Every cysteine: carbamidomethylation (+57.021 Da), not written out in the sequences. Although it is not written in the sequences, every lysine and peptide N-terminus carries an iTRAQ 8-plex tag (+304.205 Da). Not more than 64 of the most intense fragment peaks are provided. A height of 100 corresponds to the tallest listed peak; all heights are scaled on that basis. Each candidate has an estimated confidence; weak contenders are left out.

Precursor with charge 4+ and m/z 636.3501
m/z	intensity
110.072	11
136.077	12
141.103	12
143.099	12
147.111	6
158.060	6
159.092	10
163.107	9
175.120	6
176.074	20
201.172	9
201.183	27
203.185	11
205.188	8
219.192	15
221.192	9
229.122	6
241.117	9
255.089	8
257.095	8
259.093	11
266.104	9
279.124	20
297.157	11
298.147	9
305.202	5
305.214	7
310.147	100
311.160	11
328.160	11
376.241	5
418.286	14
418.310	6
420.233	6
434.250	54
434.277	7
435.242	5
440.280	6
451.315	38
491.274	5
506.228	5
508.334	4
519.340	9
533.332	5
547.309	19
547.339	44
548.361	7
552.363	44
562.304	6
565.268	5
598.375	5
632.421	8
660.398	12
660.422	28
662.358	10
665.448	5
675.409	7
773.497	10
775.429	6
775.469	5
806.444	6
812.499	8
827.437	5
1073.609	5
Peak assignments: y1+ = 451.315; y2+ = 552.363; y3+ = 665.448; b1+ = 434.250; b2+ = 547.339; b3+ = 660.422; b4+ = 773.497; b8-H2O+ = 1073.609; a2+ = 519.340; a3+ = 632.421; PAQ internal = 297.157
Best hit: EIILGSSSLDDPAQFITK (good, 90%)
PTMs: only the fixed ones
Precursor mass error: -17.2 ppm
Intensity explained: 31%
Cleavages seen: 7 of 17
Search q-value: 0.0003
Precursor neutral mass: 2541.371 Da
Order not fixed by the main ion series: G5-F15

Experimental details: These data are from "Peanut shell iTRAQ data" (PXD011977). The material is from Arachis hypogaea. Experimental condition: run type: fraction series; material: shell; extract: high-pH reversed-phase peptide fraction; itraq channels: mixed treatment conditions. Proteins were subjected to digestion with trypsin. Source instrument: TripleTOF 5600.